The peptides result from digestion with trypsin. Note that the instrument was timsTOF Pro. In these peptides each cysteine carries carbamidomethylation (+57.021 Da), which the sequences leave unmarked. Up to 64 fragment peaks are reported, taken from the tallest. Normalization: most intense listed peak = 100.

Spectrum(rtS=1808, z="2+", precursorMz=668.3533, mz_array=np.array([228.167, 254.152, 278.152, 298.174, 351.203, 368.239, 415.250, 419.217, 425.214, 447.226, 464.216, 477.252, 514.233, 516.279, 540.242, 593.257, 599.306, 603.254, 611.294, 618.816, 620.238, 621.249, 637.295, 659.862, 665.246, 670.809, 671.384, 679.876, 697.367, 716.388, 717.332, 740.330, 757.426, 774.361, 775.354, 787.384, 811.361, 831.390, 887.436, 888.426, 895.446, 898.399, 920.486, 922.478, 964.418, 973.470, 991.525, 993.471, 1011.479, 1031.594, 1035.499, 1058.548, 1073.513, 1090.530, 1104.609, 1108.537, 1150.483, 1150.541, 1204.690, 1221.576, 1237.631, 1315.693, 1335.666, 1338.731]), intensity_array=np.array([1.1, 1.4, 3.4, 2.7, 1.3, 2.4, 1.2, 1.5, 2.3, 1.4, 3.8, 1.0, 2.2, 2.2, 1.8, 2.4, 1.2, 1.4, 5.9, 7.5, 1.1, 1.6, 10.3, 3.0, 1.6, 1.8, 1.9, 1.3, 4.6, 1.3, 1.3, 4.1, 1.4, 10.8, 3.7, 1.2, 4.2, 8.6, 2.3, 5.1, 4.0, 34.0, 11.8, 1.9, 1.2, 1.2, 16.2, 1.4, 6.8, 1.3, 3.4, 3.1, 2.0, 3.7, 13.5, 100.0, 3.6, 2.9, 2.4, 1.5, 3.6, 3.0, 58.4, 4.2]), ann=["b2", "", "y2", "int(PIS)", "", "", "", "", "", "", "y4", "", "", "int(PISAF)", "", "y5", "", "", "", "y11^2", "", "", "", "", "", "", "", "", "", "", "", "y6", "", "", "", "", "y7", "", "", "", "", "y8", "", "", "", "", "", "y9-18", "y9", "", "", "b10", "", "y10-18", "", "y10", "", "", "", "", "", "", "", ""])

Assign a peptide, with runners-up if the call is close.
VKPISAFEADMK
Est. probability: 99%
Runners-up: none
Probable second peptide in the scan: IADFIHPDYSR (2+), giving y3 (425.214); y4 (540.242); y5 (637.295); b6 (697.367); y7 (887.436)